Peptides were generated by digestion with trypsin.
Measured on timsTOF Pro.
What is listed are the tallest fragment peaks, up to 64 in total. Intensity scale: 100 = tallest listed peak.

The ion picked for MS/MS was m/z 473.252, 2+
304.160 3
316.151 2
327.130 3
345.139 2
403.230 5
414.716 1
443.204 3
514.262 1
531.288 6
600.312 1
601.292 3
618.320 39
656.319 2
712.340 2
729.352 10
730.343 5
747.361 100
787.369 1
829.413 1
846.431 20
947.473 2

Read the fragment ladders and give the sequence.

Since the precursor at m/z 473.252 has charge 2+, its neutral mass is 944.489 Da.

y series | from C-terminus | start H2O + H+ (19.018):
y2 304.160: +285.142 = a gap, perhaps E + R, or V + W
y3 403.230: +99.070 = V
y4 531.288: +128.058 = Q
y5 618.320: +87.032 = S
y6 747.361: +129.041 = E
y7 846.431: +99.070 = V
The whole peptide (MH+) lies 99.07 above the last y ion, matching V

These steps get as far as VVESQV[gap 285.142], leaving the gaps open.

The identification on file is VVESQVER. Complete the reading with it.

ER weighs 285.144, for the gap of 285.142.
The peptide's calculated mass is 944.493 Da.

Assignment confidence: 99%
Ions assigned: y(2) = 304.160, internal-VES = 316.151, internal-ESQ-H2O = 327.130, internal-ESQ = 345.139, y(3) = 403.230, y(7)-H2O^2 = 414.716, y(4)-NH3 = 514.262, y(4) = 531.288, y(5)-H2O = 600.312, y(5)-NH3 = 601.292, y(5) = 618.320, y(6)-H2O = 729.352, y(6)-NH3 = 730.343, y(6) = 747.361, y(7) = 846.431